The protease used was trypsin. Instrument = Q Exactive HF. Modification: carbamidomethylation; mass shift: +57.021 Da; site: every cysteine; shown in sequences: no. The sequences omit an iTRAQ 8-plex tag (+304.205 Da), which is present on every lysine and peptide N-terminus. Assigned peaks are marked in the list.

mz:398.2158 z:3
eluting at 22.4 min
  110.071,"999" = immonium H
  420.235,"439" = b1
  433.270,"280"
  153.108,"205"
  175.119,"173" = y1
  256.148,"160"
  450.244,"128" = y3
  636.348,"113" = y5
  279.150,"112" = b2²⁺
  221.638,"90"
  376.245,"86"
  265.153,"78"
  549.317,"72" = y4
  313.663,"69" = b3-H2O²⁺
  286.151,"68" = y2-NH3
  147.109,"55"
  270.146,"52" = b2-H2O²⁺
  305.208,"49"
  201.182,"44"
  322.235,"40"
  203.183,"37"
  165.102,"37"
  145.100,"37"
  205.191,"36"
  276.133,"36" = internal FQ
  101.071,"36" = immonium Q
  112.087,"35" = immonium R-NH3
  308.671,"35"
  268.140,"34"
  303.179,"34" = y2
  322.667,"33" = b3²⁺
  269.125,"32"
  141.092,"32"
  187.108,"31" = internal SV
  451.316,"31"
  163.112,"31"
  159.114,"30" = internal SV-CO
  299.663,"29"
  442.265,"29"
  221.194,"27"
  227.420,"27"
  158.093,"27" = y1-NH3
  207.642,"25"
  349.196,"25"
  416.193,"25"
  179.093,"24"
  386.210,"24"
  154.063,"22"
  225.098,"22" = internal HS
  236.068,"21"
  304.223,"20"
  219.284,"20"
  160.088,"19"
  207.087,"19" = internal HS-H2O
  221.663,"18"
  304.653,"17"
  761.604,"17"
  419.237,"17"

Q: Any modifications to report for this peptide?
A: Modifications to report: none.

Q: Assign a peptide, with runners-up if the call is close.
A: DHSVFQR, probability 98%

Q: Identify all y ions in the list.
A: y1, y2, y3, y4 and y5.